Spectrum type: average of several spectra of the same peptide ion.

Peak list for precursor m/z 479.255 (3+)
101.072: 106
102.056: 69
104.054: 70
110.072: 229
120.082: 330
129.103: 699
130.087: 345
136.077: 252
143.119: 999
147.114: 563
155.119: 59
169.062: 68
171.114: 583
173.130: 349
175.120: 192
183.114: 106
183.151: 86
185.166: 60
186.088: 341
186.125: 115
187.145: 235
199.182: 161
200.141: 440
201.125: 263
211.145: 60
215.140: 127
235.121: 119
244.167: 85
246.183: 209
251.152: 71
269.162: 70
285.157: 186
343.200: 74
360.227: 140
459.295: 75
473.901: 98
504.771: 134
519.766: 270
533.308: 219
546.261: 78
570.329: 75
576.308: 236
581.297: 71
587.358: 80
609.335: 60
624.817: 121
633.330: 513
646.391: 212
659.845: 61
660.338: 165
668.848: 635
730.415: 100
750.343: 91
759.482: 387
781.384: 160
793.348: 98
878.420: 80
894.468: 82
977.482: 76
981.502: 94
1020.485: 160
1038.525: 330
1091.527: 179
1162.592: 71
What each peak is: 101.07 imm. Q | 129.10 y1-H2O | 130.09 y1-NH3 | 143.12 a2 | 147.11 y1 | 171.11 b2 | 173.13 int(SL-CO) | 183.11 int(SL-H2O) | 186.09 int(AN) | 201.13 int(SL) | 246.18 y2 | 285.16 b3 | 343.20 y3-NH3 | 360.23 y3 | 459.30 y4 | 519.77 y10(2+) | 570.33 y5-NH3 | 576.31 y11(2+) | 587.36 y5 | 624.82 y12-NH3(2+) | 633.33 y12(2+) | 659.85 y13-H2O(2+) | 660.34 y13-NH3(2+) | 668.85 y13(2+) | 781.38 y7 | 894.47 y8 | 981.50 y9 | 1038.53 y10
Call: VANLGSLGDQVNVK with a sodium ion in place of a proton (+21.982 Da) (unlocalised)
Conf.: 0.99
Organism: Escherichia coli

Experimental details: Sample origin: Escherichia coli. The peptide ions were fragmented by HCD.